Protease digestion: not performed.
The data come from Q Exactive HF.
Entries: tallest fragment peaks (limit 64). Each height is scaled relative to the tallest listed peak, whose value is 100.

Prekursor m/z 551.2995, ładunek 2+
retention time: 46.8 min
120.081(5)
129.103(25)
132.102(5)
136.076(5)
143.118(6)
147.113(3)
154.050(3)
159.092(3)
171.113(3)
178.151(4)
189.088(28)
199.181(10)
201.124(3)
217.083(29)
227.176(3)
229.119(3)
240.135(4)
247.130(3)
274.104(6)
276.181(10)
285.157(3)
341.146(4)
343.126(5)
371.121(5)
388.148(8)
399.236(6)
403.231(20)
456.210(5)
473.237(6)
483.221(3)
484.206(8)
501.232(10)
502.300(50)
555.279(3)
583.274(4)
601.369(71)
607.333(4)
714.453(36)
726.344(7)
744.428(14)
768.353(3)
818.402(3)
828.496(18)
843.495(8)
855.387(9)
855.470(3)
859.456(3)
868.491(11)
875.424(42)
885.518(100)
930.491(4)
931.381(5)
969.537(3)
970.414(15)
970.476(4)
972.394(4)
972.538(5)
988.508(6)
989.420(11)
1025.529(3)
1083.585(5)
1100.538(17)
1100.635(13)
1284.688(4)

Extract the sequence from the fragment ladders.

A precursor at m/z 551.2995 with charge 2+ means a neutral mass of 1100.584 Da.

y series, read from the C-terminus, beginning at water plus a proton (19.018):
y2 247.130: +228.112 = maybe D + L/I, or E + V, or M + P; order not shown
y3 403.231: +156.101 = R
y4 502.300: +99.069 = V
y5 601.369: +99.069 = V
y6 714.453: +113.084 = L/I
y7 828.496: +114.043 = N
y8 885.518: +57.022 = G
Taking the last y ion from MH+ leaves 216.07 = maybe C + L/I, or D + T, or E + S; order not shown

The b ladder begins at 1.007 (a proton) and is read from the N-terminus:
b2 217.083: +216.076 = maybe C + L/I, or D + T, or E + S; order not shown
b3 274.104: +57.021 = G
b4 388.148: +114.044 = N
b5 501.232: +113.084 = L/I
b? 855.470: +354.238 = unidentified residues
Gap from the last b ion to MH+ - H2O: 228.11 = maybe D + L/I, or E + V, or M + P; order not shown

So far the sequence reads [216.076]GNLVVR[228.112], with masses in place of the unread parts. Read L as L or I.

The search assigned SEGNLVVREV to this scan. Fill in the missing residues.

SE accounts for the 216.076 gap (calc. 216.075).
EV accounts for the 228.112 gap (calc. 228.111).
Calculated mass 1100.583 Da; observed 1100.584 Da.

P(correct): 0.99
Fragment ions: 247.130 y2 | 403.231 y3 | 502.300 y4 | 601.369 y5 | 714.453 y6 | 828.496 y7 | 885.518 y8 | 217.083 b2 | 274.104 b3 | 388.148 b4 | 501.232 b5 | 855.470 b8 | 229.119 y2-H2O | 868.491 y8-NH3 | 371.121 b4-NH3 | 483.221 b5-H2O | 484.206 b5-NH3 | 583.274 b6-NH3 | 189.088 a2 | 473.237 a5 | 285.157 int(GNL)